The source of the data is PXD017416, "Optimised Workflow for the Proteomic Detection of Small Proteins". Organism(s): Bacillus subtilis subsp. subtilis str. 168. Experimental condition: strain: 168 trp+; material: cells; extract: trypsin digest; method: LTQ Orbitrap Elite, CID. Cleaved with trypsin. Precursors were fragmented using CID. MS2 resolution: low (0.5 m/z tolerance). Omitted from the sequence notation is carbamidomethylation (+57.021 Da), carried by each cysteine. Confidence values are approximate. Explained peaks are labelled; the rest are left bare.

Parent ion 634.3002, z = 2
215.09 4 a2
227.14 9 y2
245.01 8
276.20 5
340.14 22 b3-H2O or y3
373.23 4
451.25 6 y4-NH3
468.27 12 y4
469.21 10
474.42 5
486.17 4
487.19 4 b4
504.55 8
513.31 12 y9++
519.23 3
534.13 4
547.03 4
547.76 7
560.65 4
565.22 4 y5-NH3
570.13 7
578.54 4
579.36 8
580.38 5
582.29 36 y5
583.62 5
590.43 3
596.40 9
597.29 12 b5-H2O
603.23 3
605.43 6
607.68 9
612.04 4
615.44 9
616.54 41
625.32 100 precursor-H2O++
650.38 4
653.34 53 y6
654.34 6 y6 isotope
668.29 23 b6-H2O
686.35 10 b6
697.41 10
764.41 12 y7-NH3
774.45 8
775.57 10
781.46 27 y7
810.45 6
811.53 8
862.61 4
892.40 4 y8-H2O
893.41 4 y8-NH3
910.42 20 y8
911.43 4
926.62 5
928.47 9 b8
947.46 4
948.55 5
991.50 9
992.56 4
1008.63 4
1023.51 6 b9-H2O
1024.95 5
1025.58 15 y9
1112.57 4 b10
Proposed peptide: ELDEQANQLAH (prob. 99%)
PTMs: none | Formula: C52H82N16O21 | Mass error: +1.4 ppm | Intensity explained: 60%